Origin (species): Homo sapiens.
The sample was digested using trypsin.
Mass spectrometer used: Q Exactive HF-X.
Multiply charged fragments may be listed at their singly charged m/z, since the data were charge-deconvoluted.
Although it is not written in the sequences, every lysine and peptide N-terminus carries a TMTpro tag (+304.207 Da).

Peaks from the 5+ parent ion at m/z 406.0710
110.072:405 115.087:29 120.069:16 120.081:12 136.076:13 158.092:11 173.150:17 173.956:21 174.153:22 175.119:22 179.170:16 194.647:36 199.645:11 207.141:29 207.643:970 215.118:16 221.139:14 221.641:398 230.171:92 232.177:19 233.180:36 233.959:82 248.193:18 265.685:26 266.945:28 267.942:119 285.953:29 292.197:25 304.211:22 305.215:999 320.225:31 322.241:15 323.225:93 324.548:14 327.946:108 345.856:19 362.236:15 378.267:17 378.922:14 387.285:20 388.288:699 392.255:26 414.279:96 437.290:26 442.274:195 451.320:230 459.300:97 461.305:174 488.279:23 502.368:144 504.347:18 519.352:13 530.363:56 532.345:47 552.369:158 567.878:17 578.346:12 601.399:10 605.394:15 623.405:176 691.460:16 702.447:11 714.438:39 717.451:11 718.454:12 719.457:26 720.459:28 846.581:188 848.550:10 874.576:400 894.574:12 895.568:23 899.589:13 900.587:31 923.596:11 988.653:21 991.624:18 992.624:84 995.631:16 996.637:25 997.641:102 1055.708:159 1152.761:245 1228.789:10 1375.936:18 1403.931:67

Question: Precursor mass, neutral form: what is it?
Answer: 2025.319 Da [(m/z − 1.00728) × 5].

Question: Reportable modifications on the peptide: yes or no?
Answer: Negative.

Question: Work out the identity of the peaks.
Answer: y1 +K 451.320; y2 +T 552.369; y3 +A 623.405; y4 +K 1055.708; y5 +P 1152.761; b1 +H 442.274; b1 2+ 221.641; b2 +K 874.576; b2 3+ 292.197; b3 3+ +P 324.548; b4 +K 1403.931; y3-H2O 605.394; y4-H2O 2+ 519.352; y5-H2O 2+ 567.878; a1 414.279; a2 846.581; a4 1375.936; internal PKA 601.399; internal PKAT 702.447; immonium H 110.072; whole tag 305.215

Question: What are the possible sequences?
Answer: HKPKATK 0.99

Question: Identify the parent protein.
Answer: Albumin (ALB, P02768), residues 559 to 565.

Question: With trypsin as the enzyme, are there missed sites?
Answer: The number of missed sites is 1: after K4.

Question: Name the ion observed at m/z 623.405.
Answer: Peak m/z 623.405 -> y3: the last 3 residues (ATK), charge 1+.

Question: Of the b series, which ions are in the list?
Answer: b1, b2, b3 and b4.